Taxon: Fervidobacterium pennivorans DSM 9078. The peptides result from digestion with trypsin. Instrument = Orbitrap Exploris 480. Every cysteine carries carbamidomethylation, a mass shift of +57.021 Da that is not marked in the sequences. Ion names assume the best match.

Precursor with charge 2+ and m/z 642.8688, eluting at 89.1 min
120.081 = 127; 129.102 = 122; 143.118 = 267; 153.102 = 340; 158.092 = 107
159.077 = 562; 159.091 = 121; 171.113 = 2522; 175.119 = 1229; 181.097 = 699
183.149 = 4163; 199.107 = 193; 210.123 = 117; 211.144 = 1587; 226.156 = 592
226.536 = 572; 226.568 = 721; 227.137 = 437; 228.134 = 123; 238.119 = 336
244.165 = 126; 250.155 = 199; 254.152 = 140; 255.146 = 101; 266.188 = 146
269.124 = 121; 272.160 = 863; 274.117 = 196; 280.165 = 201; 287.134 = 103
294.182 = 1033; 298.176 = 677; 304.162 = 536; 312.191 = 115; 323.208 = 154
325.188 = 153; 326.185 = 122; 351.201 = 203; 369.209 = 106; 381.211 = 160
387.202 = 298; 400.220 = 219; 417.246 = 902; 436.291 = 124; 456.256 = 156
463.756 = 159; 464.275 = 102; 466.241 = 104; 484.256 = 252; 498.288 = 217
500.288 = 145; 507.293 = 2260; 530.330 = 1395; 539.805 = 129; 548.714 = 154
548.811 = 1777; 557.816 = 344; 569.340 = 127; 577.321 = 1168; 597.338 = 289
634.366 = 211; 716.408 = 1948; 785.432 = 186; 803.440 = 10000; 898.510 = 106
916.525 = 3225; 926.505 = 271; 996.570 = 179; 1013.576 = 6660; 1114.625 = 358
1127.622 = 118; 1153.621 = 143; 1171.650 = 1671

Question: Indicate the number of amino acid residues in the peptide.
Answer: Number of residues: 11.

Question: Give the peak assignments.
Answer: y1+ (175.119), y2+ (304.162), y3+ (417.246), y4+ (530.330), y5+ (716.408), y6+ (803.440), y7+ (916.525), y8+ (1013.576), y8++ (507.293), y9+ (1114.625), y9++ (557.816), y10+ (1171.650), b2+ (171.113), b3+ (272.160), y1-NH3+ (158.092), y2-NH3+ (287.134), y3-NH3+ (400.220), y6-H2O+ (785.432), y7-H2O+ (898.510), y8-H2O++ (498.288), y9-H2O++ (548.811), y10-H2O++ (577.321), b2-H2O+ (153.102), b3-H2O+ (254.152), b4-H2O+ (351.201), a2+ (143.118), a3+ (244.165), int GT (159.077), int TP-H2O (181.097), int PI-CO (183.149), int TP (199.107), int PI (211.144), int SW (274.117), int PIS-H2O (280.165), int TPI-H2O (294.182), int PIS (298.176), int TPI (312.191), int ISW (387.202), int PISW (484.256), int ISWI (500.288), int PISWI (597.338), imm. W (159.091)

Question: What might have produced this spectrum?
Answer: IGTPISWIIER [very high]

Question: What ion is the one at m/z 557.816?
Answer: mz=557.816; ion=y9++; description=the last 9 residues (TPISWIIER), charge 2+